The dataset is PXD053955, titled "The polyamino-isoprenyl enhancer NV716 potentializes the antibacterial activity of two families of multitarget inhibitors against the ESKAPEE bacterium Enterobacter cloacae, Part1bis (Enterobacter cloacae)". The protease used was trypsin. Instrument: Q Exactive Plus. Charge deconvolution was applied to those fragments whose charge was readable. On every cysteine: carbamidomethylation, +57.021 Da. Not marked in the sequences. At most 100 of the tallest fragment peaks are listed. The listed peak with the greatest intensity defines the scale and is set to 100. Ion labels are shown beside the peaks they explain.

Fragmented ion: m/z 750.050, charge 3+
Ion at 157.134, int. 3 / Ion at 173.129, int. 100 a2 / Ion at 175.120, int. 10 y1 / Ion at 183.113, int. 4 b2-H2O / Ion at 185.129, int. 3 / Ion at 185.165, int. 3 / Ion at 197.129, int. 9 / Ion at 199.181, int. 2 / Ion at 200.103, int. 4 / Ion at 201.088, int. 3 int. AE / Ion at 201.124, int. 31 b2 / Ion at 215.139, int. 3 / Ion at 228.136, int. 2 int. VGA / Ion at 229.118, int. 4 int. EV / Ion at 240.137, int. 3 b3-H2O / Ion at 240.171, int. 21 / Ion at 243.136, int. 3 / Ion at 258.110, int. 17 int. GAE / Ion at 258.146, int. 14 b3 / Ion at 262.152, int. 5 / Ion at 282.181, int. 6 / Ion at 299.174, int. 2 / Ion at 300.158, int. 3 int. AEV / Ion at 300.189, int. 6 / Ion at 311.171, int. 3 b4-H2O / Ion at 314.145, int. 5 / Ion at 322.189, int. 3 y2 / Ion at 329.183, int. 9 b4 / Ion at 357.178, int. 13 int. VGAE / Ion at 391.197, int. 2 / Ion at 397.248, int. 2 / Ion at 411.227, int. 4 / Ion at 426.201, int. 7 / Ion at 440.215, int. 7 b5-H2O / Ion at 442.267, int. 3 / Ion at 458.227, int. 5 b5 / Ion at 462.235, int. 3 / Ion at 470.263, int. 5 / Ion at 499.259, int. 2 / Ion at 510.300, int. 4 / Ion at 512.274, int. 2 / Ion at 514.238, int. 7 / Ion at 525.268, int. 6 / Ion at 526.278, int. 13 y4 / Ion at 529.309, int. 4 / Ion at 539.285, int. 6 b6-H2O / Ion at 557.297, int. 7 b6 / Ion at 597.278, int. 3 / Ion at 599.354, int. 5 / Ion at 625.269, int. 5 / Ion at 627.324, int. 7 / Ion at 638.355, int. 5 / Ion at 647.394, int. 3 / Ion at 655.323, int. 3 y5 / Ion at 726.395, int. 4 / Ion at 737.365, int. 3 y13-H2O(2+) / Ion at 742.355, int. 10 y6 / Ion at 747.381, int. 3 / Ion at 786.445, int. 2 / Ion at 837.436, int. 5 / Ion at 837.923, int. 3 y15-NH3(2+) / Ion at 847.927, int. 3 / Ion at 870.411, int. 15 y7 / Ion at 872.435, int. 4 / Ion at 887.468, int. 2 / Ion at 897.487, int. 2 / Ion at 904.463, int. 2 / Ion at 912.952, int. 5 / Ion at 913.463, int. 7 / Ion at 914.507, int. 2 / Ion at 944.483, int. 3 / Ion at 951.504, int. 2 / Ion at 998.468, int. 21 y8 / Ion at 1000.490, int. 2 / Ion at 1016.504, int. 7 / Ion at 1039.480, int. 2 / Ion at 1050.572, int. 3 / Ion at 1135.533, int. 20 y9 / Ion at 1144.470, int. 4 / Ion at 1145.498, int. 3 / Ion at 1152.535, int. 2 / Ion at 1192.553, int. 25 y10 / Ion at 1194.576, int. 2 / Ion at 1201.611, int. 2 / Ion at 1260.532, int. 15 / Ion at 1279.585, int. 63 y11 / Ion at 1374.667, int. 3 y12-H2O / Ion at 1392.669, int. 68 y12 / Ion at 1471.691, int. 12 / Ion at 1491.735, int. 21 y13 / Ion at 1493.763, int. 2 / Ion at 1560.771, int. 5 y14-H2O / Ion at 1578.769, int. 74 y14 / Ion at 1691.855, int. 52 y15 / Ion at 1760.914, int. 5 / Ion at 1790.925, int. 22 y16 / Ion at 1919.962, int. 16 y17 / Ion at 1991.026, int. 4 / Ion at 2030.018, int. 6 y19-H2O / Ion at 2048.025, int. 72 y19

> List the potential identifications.
TVGAEVLSVLSGHQQSEGFFR (99%)

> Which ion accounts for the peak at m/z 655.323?
m/z: 655.323 | Ion: y5 | Description: the last 5 residues (EGFFR), charge 1+